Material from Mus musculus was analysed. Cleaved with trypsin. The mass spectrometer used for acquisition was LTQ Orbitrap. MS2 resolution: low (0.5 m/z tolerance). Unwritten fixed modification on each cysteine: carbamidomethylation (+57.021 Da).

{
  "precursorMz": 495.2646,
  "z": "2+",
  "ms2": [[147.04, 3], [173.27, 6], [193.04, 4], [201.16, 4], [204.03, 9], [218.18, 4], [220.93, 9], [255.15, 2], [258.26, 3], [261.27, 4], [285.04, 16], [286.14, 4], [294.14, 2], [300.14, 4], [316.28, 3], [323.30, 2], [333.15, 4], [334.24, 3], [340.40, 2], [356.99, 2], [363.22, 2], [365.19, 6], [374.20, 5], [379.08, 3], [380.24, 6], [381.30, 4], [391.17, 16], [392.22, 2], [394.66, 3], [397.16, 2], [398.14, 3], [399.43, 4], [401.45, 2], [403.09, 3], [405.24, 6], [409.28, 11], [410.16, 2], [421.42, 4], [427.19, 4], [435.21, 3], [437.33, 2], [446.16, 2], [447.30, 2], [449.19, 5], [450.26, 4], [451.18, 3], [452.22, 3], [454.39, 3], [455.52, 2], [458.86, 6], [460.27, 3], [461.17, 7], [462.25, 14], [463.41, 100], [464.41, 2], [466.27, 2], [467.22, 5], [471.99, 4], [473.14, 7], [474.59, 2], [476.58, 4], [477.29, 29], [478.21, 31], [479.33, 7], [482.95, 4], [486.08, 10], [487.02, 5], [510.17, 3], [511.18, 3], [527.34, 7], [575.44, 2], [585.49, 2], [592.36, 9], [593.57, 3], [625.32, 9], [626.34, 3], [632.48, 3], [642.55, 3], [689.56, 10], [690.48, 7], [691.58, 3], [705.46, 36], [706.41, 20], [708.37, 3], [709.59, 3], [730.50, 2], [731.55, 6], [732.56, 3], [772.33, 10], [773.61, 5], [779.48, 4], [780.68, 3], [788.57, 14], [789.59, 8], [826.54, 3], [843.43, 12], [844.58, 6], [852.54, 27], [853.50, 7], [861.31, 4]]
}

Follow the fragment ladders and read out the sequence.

The neutral mass is 988.515 Da for the 2+ precursor at m/z 495.2646.

The y-ion series, read from the C-terminus, with a start of 19.018 (water plus a proton):
y1 147.04: +128.02 = K/Q
y2 218.18: +71.14 = A
y3 365.19: +147.01 = F
y5 592.36: +227.17 = a gap, perhaps A + R, or K/Q + V, or L/I + N
y6 705.46: +113.10 = L/I
y7 852.54: +147.08 = a mass that would fit F, or M(+15.99)
Subtracting the last y ion from MH+: 136.98 = H

b ions, from the N-terminus, starting at a proton (1.007):
b2 285.04: +284.03 = a gap, perhaps F + H, or H + M(+15.99), or K/Q + R
b3 398.14: +113.10 = L/I
b5 625.32: +227.18 = a gap, perhaps A + R, or K/Q + V, or L/I + N
b6 772.33: +147.01 = F
b7 843.43: +71.10 = A
Interval from the last b ion to the full peptide (MH+ less H2O): 128.08 = K/Q

From these steps alone: H[147.08]L[227.18]FA(K/Q). Mass does not tell L from I, so L stands for either.

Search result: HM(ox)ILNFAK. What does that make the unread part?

M(ox) weighs 147.035, for the gap of 147.08.
LN weighs 227.127, for the gap of 227.18.
Total: 988.516 Da calculated, 988.515 Da from the precursor.

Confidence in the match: high
Fragment ions: 147.04: y1; 201.16: y2-NH3; 218.18: y2; 285.04: b2; 365.19: y3; 380.24: b3-H2O; 398.14: b3; 462.25: y4-NH3; 486.08: p-H2O++; 592.36: y5; 625.32: b5; 626.34: b5 13C; 705.46: y6; 706.41: y6 13C; 772.33: b6; 843.43: b7; 844.58: b7 13C; 852.54: y7; 853.50: y7 13C